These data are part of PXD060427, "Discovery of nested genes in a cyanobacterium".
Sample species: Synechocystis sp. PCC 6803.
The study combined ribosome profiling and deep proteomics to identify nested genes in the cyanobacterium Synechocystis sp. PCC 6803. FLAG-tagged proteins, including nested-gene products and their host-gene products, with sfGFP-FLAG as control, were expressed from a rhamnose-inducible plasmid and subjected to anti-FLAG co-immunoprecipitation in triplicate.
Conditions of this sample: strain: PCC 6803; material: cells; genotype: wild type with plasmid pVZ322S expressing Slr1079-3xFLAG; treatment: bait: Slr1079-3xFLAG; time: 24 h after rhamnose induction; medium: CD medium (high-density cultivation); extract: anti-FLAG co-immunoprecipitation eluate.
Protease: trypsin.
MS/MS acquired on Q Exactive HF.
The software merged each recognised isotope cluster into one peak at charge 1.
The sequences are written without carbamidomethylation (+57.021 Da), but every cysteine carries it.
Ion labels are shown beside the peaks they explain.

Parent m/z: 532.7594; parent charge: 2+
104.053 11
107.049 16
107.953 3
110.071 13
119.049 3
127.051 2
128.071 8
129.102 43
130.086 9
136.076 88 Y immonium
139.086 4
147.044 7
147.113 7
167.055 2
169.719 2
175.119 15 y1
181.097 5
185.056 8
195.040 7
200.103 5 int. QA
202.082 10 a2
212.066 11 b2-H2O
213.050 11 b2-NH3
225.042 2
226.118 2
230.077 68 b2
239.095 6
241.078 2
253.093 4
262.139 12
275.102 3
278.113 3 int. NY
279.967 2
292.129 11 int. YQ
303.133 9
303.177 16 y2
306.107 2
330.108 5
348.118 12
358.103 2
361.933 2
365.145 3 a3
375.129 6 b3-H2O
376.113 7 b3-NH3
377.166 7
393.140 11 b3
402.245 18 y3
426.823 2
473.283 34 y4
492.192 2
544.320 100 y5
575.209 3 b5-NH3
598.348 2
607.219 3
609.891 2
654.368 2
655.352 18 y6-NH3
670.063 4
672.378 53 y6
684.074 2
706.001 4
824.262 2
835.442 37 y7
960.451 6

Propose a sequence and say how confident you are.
{"DNYQAAVQR": "99%"}

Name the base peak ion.
The peak at m/z 544.320 comes from y5, that is, the last 5 residues (AAVQR), charge 1+.

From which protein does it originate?
Sll0180 protein (sll0180, Q55776), residues 245 to 253.

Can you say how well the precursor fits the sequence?
Expected m/z 532.7596; deviation -0.4 ppm.

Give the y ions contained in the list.
y1, y2, y3, y4, y5, y6 and y7.